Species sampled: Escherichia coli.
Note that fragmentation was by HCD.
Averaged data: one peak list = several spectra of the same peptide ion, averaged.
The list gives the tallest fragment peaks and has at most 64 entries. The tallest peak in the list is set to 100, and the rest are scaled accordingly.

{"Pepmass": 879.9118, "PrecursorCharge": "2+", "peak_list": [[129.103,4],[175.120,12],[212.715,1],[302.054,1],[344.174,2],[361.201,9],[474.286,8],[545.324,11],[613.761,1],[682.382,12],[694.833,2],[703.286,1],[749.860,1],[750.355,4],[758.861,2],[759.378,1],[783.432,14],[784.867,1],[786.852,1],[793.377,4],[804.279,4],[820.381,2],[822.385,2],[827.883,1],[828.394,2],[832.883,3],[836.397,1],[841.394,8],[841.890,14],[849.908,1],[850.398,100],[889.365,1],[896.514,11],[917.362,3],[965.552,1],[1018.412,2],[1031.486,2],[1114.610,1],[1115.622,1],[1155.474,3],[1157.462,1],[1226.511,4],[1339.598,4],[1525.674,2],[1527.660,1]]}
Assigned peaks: y1 at 175.120, y2 at 361.201, y3 at 474.286, y4 at 545.324, y5 at 682.382, y6 at 783.432, y7 at 896.514, y2-NH3 at 344.174
Candidate: GGC(+57.02)QGGDKCLTHALWR
ID confidence: high
Formula: C73H115N25O22S2; Calculated mass: 1757.8090 Da; Explained intensity: 29%; Source protein: HTH-type transcriptional regulator IscR (iscR, P0AGK8); Organism: Escherichia coli